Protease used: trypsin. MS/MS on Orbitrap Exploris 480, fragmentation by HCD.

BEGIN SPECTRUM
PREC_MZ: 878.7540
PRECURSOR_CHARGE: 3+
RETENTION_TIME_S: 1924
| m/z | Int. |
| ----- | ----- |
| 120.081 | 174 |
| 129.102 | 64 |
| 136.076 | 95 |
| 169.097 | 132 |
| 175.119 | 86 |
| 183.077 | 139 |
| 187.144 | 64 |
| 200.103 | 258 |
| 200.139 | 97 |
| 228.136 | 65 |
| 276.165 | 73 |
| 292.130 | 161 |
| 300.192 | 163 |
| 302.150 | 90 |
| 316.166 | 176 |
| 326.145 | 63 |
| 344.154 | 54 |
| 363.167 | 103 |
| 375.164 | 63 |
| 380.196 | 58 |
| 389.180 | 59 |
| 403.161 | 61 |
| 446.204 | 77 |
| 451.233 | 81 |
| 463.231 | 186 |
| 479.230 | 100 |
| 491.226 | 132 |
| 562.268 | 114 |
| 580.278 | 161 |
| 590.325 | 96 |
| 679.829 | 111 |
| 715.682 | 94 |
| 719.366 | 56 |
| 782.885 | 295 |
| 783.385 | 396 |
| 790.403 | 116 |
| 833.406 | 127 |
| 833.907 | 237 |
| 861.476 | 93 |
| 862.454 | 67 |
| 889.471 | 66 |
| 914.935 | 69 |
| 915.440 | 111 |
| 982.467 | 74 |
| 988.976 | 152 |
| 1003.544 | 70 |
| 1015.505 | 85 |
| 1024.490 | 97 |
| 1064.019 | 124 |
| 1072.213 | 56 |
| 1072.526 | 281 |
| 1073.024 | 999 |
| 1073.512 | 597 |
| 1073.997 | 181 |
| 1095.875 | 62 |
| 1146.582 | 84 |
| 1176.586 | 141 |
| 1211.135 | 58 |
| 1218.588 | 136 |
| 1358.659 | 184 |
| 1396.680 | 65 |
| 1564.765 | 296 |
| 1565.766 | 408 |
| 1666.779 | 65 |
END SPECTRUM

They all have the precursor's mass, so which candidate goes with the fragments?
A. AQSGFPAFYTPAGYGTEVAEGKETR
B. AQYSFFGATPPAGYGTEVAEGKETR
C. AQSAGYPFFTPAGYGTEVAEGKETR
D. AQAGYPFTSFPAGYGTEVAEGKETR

Option: A; peptide: AQSGFPAFYTPAGYGTEVAEGKETR.

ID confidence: 0.99
Assigned peaks: {"175.119": "y1", "276.165": "y2", "590.325": "y5", "719.366": "y6", "790.403": "y7", "889.471": "y8", "1176.586": "y11", "1396.680": "y13", "1564.765": "y15", "782.885": "y15^2+", "833.406": "y16^2+", "914.935": "y17^2+", "1072.526": "y20^2+", "200.103": "b2", "344.154": "b4", "491.226": "b5", "580.278": "y11-NH3^2+", "1064.019": "y20-NH3^2+", "183.077": "b2-NH3", "326.145": "b4-H2O", "463.231": "a5", "292.130": "SGF internal", "302.150": "GFP internal", "316.166": "FPA internal", "389.180": "SGFP internal", "446.204": "PAGYG internal", "479.230": "PAFY internal", "120.081": "F immonium", "136.076": "Y immonium", "783.385": "y15^2+ iso1", "833.907": "y16^2+ iso1", "915.440": "y17^2+ iso1", "1565.766": "y15 iso1"}